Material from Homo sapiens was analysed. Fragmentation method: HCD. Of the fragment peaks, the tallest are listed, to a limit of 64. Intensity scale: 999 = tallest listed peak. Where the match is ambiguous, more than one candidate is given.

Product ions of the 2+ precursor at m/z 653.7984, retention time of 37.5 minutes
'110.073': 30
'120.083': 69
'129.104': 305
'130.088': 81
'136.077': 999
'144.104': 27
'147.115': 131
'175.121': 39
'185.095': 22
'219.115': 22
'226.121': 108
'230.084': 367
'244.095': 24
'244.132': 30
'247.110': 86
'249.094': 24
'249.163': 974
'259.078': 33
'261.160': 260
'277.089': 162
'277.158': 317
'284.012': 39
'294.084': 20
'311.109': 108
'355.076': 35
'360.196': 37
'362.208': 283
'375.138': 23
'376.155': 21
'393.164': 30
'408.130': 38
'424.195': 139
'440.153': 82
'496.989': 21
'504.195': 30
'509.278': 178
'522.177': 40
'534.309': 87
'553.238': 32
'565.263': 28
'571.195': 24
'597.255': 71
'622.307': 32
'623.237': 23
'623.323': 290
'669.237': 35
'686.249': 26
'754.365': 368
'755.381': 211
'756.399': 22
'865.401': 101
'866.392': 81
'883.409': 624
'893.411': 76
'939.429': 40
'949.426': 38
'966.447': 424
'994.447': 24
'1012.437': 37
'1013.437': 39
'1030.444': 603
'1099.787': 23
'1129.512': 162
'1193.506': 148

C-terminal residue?
It is lysine (K).

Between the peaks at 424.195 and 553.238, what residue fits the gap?
A difference of 129.043 is observed; it matches glutamate (E), residue mass 129.043.

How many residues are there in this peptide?
Number of residues: 10.

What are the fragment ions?
147.115 [y1], 261.160 [y2], 362.208 [y3], 509.278 [y4], 623.323 [y5], 754.365 [y6], 883.409 [y7], 1030.444 [y8], 1193.506 [y9], 597.255 [y9++], 277.158 [b2], 424.195 [b3], 553.238 [b4], 129.104 [y1-H2O], 130.088 [y1-NH3], 244.132 [y2-NH3], 865.401 [y7-H2O], 966.447 [y8-CH4SO], 1012.437 [y8-H2O], 1129.512 [y9-CH4SO], 565.263 [y9-CH4SO++], 360.196 [b3-CH4SO], 249.163 [a2], 249.094 [internal-M[Oxidation]E-CO], 259.078 [internal-M[Oxidation]E-H2O], 277.089 [internal-M[Oxidation]E], 311.109 [internal-YM[Oxidation]], 375.138 [internal-EMN], 393.164 [internal-MNF], 408.130 [internal-M[Oxidation]EM], 440.153 [internal-YM[Oxidation]E], 522.177 [internal-M[Oxidation]EMN], 571.195 [internal-YM[Oxidation]EM], 120.083 [immonium F], 136.077 [immonium Y], 1013.437 [y8-H2O iso1]

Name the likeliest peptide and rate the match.
1) IYM[Oxidation]EMNFTNK - near certain

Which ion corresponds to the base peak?
The ion at m/z 136.077 is immonium Y, corresponding to the immonium ion of tyrosine.

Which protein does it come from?
AP-2 complex subunit beta (AP2B1, P63010), residues 736 to 745.